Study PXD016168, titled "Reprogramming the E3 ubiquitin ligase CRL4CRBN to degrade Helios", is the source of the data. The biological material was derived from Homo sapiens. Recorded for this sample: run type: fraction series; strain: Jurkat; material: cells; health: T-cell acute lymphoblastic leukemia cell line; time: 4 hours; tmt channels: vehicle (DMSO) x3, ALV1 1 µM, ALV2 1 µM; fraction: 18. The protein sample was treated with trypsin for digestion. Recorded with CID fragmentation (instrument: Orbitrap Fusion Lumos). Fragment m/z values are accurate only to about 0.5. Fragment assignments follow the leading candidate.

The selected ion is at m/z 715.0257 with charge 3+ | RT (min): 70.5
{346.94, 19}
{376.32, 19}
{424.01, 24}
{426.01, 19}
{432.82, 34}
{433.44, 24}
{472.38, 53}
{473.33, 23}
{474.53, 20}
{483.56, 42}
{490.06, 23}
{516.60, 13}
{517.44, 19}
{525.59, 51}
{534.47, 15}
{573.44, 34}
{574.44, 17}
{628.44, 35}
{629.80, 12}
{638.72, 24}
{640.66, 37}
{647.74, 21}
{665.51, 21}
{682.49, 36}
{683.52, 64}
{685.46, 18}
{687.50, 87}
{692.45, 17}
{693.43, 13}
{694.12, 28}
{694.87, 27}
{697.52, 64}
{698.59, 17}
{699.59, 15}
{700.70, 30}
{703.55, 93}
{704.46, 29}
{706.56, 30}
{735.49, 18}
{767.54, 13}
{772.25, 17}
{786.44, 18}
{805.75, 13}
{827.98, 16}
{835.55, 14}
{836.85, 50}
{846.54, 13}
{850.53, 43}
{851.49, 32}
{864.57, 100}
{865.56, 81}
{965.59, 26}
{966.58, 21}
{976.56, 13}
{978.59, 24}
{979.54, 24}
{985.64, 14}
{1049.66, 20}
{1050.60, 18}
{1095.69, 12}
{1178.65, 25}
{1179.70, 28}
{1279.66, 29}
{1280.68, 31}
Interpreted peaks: {"472.38": "y4", "573.44": "y5", "767.54": "y7", "864.57": "y8", "432.82": "y8^2+", "965.59": "y9", "483.56": "y9^2+", "647.74": "y12^2+", "517.44": "b3", "735.49": "b4", "850.53": "b5", "978.59": "b6", "1049.66": "b7", "1178.65": "b8", "1279.66": "b9", "640.66": "b9^2+", "836.85": "b13^2+", "692.45": "y6-H2O", "846.54": "y8-H2O", "424.01": "y8-H2O^2+", "574.44": "y5 iso1"}
Peptide: [+229.1629]-LSSW[+31.9898]DQAETPGHTPSLR (very likely, 85%); else another sequence or form (long shot, 15%)
Mods: a TMT 6/10/11-plex tag on the N-terminus and dioxidation on W4
Elemental formula: C89[13C]4H144N25[15N]O32
Calculated mass: 2142.0545 Da
Error: +0.4 ppm
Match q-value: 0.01
Protein's organism: Homo sapiens
Residues whose order the peaks leave open: L1-S3, G11-H12, P14-R17